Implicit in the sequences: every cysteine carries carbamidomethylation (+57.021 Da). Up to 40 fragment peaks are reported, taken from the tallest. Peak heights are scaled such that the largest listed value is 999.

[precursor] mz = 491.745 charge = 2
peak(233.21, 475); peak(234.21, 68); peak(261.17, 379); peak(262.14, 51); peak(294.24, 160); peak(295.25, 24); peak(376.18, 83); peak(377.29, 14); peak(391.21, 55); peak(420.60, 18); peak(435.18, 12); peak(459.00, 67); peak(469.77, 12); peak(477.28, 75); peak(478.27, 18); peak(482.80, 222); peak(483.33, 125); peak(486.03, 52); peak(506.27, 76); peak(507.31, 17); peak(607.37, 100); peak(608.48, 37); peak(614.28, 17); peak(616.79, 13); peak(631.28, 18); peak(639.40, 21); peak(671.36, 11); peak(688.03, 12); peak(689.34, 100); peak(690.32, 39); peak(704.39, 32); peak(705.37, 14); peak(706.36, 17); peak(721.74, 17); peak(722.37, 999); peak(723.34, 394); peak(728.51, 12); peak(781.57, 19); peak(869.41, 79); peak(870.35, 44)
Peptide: LFDTPDFK (prob. 0.99)
PTMs: none
Elemental formula: C47H67N9O14
Calculated monoisotopic mass: 981.4807 Da
Matched intensity: 85%
Cleavages seen: 5 of 7
Protein match: Glycerol-3-phosphate dehydrogenase [NAD(+)] (AB1Y20_003478, A0AB34JF36)
Residues: 217-224
Protein's organism: Prymnesium parvum
Measured neutral mass: 981.475 Da
Residues the ladder does not order: P5-D6, F7-K8
Fragment assignments:
- 294.24: y2
- 506.27: y4
- 607.37: y5
- 722.37: y6
- 869.41: y7
- 261.17: b2
- 376.18: b3
- 477.28: b4
- 689.34: b6
- 391.21: y3-H2O
- 704.39: y6-H2O
- 233.21: a2
- 482.80: parent-H2O^2
- 377.29: b3 13C
- 478.27: b4 13C
- 507.31: y4 13C
- 608.48: y5 13C
- 690.32: b6 13C
- 723.34: y6 13C
- 870.35: y7 13C

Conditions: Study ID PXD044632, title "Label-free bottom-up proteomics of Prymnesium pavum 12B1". The sample was sourced from Prymnesium parvum. Sample details: strain: 12B1; material: lyophilized cell pellet; extract: tryptic peptides (urea/SDS lysate). Protease: trypsin. The peptide ions were fragmented by CID; the mass spectrometer was Orbitrap Fusion. Fragments were measured at unit resolution, so match them within 0.5 m/z.